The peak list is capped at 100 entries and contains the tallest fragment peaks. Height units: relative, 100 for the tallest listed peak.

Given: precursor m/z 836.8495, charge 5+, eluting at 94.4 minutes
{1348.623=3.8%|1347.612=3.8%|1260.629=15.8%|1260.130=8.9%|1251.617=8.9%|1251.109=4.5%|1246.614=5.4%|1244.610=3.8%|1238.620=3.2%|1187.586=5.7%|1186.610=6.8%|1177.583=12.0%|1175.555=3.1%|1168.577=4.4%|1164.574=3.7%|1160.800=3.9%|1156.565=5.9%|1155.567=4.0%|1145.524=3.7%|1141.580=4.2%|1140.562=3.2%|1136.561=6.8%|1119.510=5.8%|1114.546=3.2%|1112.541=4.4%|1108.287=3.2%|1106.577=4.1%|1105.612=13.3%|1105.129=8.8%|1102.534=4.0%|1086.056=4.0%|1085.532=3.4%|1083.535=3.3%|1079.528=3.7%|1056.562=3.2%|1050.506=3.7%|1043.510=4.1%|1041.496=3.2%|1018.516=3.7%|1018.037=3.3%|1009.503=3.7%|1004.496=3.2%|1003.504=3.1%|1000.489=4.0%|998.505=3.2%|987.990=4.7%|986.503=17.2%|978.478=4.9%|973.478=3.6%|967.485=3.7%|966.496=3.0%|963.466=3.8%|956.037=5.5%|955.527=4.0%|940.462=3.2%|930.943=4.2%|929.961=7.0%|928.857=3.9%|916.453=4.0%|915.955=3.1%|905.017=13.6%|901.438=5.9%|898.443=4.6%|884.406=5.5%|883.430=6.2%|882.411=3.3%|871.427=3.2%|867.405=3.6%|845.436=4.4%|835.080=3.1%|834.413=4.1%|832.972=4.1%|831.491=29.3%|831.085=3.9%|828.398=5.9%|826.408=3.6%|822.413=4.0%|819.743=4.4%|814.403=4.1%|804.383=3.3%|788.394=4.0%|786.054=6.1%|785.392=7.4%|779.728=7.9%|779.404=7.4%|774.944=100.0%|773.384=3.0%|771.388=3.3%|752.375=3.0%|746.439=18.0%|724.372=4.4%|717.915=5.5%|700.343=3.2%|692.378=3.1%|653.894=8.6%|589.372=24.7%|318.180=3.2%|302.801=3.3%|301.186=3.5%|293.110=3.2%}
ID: LGFYGLHESDLDKVFHLPTTTFIGGQEPALPLREIIR
Posterior probability: 90%
Could also be: none
Elemental formula: C194H299N49O54; Precursor error: -1.1 ppm; Backbone bonds with an ion: 16 of 36; Species: Mus musculus; Neutral mass: 4179.211 Da; Order taken from the database: L1-F3, Y4-H7, E8-S9, L11-D12, K13-H16, P18-T19, P28-E34, I35-R37
Assignments: 318.180 -> b3; 589.372 -> y10²⁺; 653.894 -> y11²⁺; 717.915 -> y12²⁺; 746.439 -> y13²⁺; 774.944 -> y14²⁺; 788.394 -> b7; 831.491 -> y15²⁺; 905.017 -> y16²⁺; 929.961 -> b16²⁺; 986.503 -> b17²⁺; 1004.496 -> b9; 1085.532 -> b19²⁺; 1105.129 -> y20²⁺; 1119.510 -> b10; 1177.583 -> b21-H2O²⁺; 1186.610 -> b21²⁺; 1251.109 -> b22-H2O²⁺; 1251.617 -> b22-NH3²⁺; 1260.130 -> b22²⁺; 1260.629 -> b34³⁺; 1347.612 -> b12; 1348.623 -> b12 isotope

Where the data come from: This one is from Mus musculus. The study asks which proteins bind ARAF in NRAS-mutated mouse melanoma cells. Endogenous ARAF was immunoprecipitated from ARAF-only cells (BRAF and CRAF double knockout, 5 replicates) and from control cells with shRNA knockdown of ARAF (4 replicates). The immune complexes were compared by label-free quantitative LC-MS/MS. Sample details: strain: NRAS-mutated mouse melanoma cells; material: cultured melanoma cells; medium: HAM F-12 with 10% fetal bovine serum; extract: anti-ARAF immunoprecipitation, on-bead tryptic digest. The peptides come from proteins digested with trypsin. Peptides were fragmented with HCD and the spectra were recorded on Q Exactive HF-X.